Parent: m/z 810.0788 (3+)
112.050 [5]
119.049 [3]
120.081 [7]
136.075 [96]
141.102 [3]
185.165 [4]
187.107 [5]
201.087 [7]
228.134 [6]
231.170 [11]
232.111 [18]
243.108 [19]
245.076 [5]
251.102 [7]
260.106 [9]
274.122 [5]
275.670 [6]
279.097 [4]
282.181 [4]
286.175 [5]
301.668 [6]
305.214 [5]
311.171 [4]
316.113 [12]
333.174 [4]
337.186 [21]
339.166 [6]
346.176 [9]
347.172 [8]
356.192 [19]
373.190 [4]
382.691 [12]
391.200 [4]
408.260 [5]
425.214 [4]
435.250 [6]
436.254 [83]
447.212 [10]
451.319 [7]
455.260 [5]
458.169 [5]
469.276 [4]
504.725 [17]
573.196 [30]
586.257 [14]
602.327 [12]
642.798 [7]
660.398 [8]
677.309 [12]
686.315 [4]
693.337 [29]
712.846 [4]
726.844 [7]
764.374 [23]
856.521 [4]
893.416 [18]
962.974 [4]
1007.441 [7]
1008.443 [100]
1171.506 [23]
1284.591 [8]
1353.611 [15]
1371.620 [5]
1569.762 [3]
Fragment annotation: 231.17 = y2; 391.20 = y3; 436.25 = b1; 693.34 = b3; 764.37 = b4; 893.42 = b5; 1008.44 = b6; 1171.51 = b7; 1284.59 = b8; 1371.62 = b9; 1569.76 = b11; 373.19 = y3-H2O; 1353.61 = b9-H2O; 408.26 = a1; 187.11 = internal SV; 201.09 = internal AE; 228.13 = internal LN; 232.11 = internal C[Carbamidomethyl]V-CO; 243.11 = internal NQ; 245.08 = internal ED; 251.10 = internal DY-CO; 260.11 = internal C[Carbamidomethyl]V; 274.12 = internal LC[Carbamidomethyl]; 279.10 = internal DY; 286.18 = internal SVV; 316.11 = internal AED; 356.19 = internal LNQ; 455.26 = internal VLNQ; 458.17 = internal PC[Carbamidomethyl]AE; 469.28 = internal LNQL; 573.20 = internal PC[Carbamidomethyl]AED; 136.08 = imm Y; 305.21 = cleaved tag
Best hit: [TMTpro]-MPC[Carbamidomethyl]AEDYLSVVLNQLC[Carbamidomethyl]VL - high
Chemical formula: C100[13C]7H175N23[15N]2O32S3
Monoisotopic mass: 2427.2173 Da
Precursor mass error: -1.1 ppm
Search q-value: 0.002
Protein match: Albumin (ALB, P02768)
Taxon: Homo sapiens
Observed mass: 2427.215 Da
Peptide ends: one end was not made by the enzyme

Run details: The sample was prepared from Homo sapiens. The digesting enzyme was trypsin. Instrument: Orbitrap Exploris 480 (fragmentation by HCD).